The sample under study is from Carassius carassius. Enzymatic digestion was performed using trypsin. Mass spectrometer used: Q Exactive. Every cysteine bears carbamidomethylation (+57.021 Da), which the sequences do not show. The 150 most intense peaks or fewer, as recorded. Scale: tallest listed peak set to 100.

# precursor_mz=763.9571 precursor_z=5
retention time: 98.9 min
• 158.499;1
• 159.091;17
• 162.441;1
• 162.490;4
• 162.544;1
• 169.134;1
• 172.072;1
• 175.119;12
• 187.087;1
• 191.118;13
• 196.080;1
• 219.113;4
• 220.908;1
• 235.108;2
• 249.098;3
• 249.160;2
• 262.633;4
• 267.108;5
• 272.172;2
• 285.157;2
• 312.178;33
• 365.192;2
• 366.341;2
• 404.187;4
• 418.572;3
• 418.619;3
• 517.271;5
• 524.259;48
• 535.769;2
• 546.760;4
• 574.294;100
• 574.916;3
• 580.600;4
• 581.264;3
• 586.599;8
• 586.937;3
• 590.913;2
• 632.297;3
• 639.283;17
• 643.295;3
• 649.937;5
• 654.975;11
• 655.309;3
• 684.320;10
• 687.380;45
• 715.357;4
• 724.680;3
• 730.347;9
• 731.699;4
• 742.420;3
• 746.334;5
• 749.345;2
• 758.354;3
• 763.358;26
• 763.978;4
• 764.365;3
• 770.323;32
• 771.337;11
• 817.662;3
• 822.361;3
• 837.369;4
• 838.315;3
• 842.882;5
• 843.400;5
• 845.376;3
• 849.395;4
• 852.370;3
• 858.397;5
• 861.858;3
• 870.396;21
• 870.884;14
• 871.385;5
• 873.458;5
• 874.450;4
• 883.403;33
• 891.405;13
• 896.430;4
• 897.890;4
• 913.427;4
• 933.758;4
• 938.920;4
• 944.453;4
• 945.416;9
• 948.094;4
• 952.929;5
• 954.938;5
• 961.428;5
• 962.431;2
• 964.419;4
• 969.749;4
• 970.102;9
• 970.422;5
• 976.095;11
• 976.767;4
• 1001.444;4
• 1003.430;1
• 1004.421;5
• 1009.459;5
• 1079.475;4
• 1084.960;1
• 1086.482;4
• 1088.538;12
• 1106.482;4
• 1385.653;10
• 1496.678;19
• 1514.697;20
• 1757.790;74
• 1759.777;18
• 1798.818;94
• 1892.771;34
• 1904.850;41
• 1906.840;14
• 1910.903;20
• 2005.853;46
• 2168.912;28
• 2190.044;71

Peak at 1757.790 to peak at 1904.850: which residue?
Delta = 147.060; match: phenylalanine (F) (residue mass 147.068).

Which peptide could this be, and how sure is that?
- EHSGHLASIHSTQEQDFINGLCHENTWIGLNDR (very high)

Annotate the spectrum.
574.294 [y5] | 1798.818 [y15] | 1757.790 [b16] | 687.380 [y6] | 1904.850 [b17] | 870.396 [b16-H2O++] | 1514.697 [b14] | 1496.678 [b14-H2O] | 159.091 [immonium W] | 870.884 [b16-NH3++] | 891.405 [y15-NH3++] | 1088.538 [y9] | 175.119 [y1] | 684.320 [b13-H2O++] | 1385.653 [b13] | 730.347 [b20+++] | 586.599 [b16+++] | 873.458 [y7] | 1009.459 [b18++] | 952.929 [b17++] | 517.271 [y4] | 871.385 [b16-NH3++ iso1] | 267.108 [b2] | 404.187 [y3] | 1086.482 [b20-NH3++] | 948.094 [b25+++] | 586.937 [b16+++ iso1] | 643.295 [b6-H2O] | 249.098 [b2-H2O] | 535.769 [y9-H2O++] | 285.157 [int(ING)] | 749.345 [b14-NH3++] | 172.072 [int(NG)]

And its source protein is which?
Neurocan core protein (LOC113039608, A0A6P6J198, Carassius auratus), residues 1067 to 1099.

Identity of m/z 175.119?
For m/z 175.119, the assignment is y1: the last residue (R), charge 1+.